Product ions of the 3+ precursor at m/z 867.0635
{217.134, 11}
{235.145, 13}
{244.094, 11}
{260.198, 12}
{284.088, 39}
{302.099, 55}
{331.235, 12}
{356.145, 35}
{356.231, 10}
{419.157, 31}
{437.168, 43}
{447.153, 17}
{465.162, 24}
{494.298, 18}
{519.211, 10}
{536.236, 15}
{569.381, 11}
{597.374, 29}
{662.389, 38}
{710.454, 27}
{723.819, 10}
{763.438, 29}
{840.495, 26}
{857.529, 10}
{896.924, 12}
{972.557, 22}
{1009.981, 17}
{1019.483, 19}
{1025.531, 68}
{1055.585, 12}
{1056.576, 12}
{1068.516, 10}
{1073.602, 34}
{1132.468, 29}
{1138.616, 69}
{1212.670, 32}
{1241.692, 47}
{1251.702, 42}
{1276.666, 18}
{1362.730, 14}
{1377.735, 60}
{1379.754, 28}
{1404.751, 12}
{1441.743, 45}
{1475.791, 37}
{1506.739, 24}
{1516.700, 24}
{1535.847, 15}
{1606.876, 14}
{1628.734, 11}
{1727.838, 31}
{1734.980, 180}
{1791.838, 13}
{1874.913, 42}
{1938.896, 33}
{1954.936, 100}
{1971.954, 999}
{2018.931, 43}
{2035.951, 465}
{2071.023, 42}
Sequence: EGDYVPFGNDNDRTDELAVM[Oxidation]VAR - 90%
Calculated monoisotopic mass: 2598.1656 Da; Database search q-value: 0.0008; Protein: Formate acetyltransferase (pflB, A0AAE6IX37); Location: 551-573
Ion assignments: {"y(11)": 1276.67, "y(16)": 1791.84, "y(17)": 1938.90, "y(18)": 2035.95, "b(3)": 302.10, "b(4)": 465.16, "y(8)-CH4SO": 840.50, "y(10)-CH4SO": 1056.58, "y(11)-CH4SO": 1212.67, "y(13)-CH4SO": 1441.74, "y(16)-CH4SO": 1727.84, "y(18)-CH4SO": 1971.95, "y(18)-NH3": 2018.93, "y(19)-CH4SO": 2071.02, "b(3)-H2O": 284.09, "b(4)-H2O": 447.15, "a(4)": 437.17}
Likely also present: KAGVQIIFDTPAYAIK [z=2] - y(2) 260.20, y(3) 331.24, b(4) 356.23, y(4) 494.30, b(6) 597.37, y(6) 662.39, b(7) 710.45, y(7) 763.44, b(8) 857.53, b(9) 972.56, y(9) 1025.53, b(10) 1073.60, y(10) 1138.62, b(12) 1241.69, y(11) 1251.70, y(12) 1379.75, b(13) 1404.75, b(14) 1475.79, y(14) 1535.85, y(15) 1606.88

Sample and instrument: The sample: organism: Treponema phagedenis; material: cell pellet. The protease used was trypsin. Spectrometer: Q Exactive.